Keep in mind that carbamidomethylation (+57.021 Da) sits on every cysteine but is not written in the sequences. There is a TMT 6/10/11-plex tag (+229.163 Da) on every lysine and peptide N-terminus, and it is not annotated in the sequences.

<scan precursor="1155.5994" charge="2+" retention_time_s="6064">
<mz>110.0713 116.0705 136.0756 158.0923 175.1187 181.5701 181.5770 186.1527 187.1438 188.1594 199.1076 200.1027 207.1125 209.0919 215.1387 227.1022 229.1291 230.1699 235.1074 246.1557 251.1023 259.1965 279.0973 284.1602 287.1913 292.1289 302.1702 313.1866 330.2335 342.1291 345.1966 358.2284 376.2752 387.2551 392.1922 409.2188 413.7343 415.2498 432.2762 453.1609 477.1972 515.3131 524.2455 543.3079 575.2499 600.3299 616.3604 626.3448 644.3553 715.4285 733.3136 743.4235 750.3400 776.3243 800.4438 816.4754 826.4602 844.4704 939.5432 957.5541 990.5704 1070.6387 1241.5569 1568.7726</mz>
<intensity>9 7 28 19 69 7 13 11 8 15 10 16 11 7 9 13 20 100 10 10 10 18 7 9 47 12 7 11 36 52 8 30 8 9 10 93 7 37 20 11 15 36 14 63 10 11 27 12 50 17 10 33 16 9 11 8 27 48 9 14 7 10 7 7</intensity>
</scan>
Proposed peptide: GAGQTVTIIAQYQPEDYAR (almost certain, 99%)
Mods: only the fixed ones
Calculated mass: 2309.1855 Da
Mass error: -0.5 ppm
Intensity explained: 85%
Cleavages seen: 14 of 18
Protein: Disks large homolog 2 (Dlg2, Q91XM9)
Protein's organism: Mus musculus
Neutral mass: 2309.184 Da
Residues the ladder does not order: A10-Q13, P14-E15
Labelled peaks:
mz,ion
175.1187,y1
246.1557,y2
409.2188,y3
524.2455,y4
750.3400,y6
287.1913,b1
358.2284,b2
415.2498,b3
543.3079,b4
644.3553,b5
743.4235,b6
844.4704,b7
957.5541,b8
1070.6387,b9
158.0923,y1-NH3
229.1291,y2-NH3
392.1922,y3-NH3
733.3136,y6-NH3
626.3448,b5-H2O
826.4602,b7-H2O
939.5432,b8-H2O
259.1965,a1
330.2335,a2
387.2551,a3
515.3131,a4
616.3604,a5
715.4285,a6
816.4754,a7
187.1438,internal TI-CO
199.1076,internal PE-CO
200.1027,internal AQ
207.1125,internal YA-CO
209.0919,internal PE-H2O
215.1387,internal TI
227.1022,internal PE
235.1074,internal YA
251.1023,internal DY-CO
279.0973,internal DY
284.1602,internal TVT-H2O
292.1289,internal QY
302.1702,internal TVT
313.1866,internal IAQ
342.1291,internal PED
136.0756,Imm-Y
230.1699,cleaved tag

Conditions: The sample was sourced from Mus musculus. Conditions of this sample: strain: C57BL/6J background; material: hippocampus; time: postnatal day 20; extract: total proteome (phospho-enrichment flow-through), high-pH reversed-phase fraction; tmt mix: 5 control and 5 Ndr1/2 double knockout hippocampi; fraction: high-pH fraction 4. Peptides were produced with trypsin as the protease. Instrument: Orbitrap Eclipse, HCD.